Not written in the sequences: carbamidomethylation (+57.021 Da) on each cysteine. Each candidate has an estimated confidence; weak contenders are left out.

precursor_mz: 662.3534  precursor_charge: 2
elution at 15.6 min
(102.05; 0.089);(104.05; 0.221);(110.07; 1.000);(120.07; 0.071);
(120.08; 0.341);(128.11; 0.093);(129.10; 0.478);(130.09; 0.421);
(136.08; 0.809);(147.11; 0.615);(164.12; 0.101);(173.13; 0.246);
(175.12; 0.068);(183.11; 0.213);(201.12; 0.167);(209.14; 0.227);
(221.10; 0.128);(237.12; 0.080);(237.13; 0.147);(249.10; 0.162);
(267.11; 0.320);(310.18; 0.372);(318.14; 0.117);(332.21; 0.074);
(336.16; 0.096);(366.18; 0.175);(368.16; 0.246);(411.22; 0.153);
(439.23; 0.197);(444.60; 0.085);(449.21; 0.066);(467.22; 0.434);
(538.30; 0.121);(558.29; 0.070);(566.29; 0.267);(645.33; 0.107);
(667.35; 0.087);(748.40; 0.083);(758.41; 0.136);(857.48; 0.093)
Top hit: VTEHVLSFTYK
Confidence: firm
Monoisotopic mass: 1322.6871 Da | Precursor error: +3.9 ppm | Protein: Fructose-bisphosphate aldolase (CSKR_113606, A0A8T1MDJ1) | Protein positions: 204-214 | Organism: Clonorchis sinensis | Neutral mass: 1322.692 Da
Assigned peaks:
ion	m/z
y1+	147.11
y2+	310.18
y3+	411.22
y4+	558.29
y5+	645.33
y6+	758.41
y7+	857.48
b2+	201.12
b4+	467.22
b5+	566.29
y1-H2O+	129.10
y1-NH3+	130.09
b2-H2O+	183.11
b4-H2O+	449.21
b7-H2O+	748.40
a2+	173.13
a4+	439.23
a5+	538.30
internal-EH-H2O	249.10
internal-EH	267.11
internal-SFT-H2O	318.14
internal-SFT	336.16
internal-EHV	366.18
internal-TEH	368.16
immonium E	102.05
immonium H	110.07
immonium F	120.08
immonium Y	136.08

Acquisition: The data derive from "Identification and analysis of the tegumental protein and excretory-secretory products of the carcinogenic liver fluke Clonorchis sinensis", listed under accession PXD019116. Species listed for the study: Rattus norvegicus and Clonorchis sinensis. The sample: time: adult stage. Digested with trypsin. Data were collected on LTQ Orbitrap Elite.